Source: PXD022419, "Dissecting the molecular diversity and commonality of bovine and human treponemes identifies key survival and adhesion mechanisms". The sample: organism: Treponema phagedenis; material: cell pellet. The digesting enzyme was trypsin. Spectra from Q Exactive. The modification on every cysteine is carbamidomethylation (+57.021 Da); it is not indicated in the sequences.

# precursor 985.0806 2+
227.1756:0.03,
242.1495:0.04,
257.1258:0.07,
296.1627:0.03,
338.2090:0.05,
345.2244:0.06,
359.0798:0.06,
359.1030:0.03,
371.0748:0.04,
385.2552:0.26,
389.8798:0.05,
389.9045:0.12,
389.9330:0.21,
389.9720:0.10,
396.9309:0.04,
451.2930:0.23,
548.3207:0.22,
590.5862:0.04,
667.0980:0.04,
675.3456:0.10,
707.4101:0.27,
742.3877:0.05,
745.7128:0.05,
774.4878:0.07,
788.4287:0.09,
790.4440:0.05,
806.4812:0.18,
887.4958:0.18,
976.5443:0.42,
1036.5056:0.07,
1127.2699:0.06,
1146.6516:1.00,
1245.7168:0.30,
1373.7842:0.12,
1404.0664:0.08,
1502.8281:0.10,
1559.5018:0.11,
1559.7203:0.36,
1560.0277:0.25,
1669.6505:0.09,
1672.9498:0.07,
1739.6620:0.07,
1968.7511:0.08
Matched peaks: [(227.1756, "internal IL"), (242.1495, "b2"), (257.1258, "internal QQ"), (338.2090, "b3-NH3"), (385.2552, "y3"), (451.2930, "b4-NH3"), (548.3207, "y4"), (707.4101, "b6-NH3"), (774.4878, "y6"), (806.4812, "b7-NH3"), (976.5443, "y8"), (1146.6516, "y10"), (1245.7168, "y11"), (1373.7842, "y12")]
Best candidate: QILLQQVGISDLLYPLR [secure]
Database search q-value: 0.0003
Stretches of unproven order: Q1-I2, L3-Q5, G8-I9, S10-D11, P15-R17